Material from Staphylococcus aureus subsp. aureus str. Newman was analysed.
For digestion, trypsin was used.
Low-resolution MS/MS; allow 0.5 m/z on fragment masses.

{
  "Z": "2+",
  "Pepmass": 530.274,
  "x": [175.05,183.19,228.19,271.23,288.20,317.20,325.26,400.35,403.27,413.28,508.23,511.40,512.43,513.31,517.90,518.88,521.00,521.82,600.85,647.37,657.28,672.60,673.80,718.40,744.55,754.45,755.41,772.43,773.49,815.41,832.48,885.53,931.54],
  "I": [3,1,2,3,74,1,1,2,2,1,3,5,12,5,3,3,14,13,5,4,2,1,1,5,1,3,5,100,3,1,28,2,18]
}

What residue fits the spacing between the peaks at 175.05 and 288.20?
The observed gap, 113.15, agrees with the residue mass of leucine or isoleucine (L/I), 113.08.

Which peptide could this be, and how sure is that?
KVNADEDLR
Assignment confidence: 99%

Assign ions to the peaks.
* 175.05 = y(1)
* 228.19 = b(2)
* 271.23 = y(2)-NH3
* 288.20 = y(2)
* 325.26 = b(3)-NH3
* 403.27 = y(3)
* 413.28 = b(4)
* 511.40 = b(5)-NH3
* 521.00 = p-H2O^2
* 647.37 = y(5)
* 718.40 = y(6)
* 754.45 = b(7)-H2O
* 755.41 = b(7)-NH3
* 772.43 = b(7)
* 773.49 = b(7) isotope
* 832.48 = y(7)
* 885.53 = b(8)
* 931.54 = y(8)

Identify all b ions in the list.
b2, b4, b7 and b8.

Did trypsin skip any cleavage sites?
1, on the C-terminal side of K1.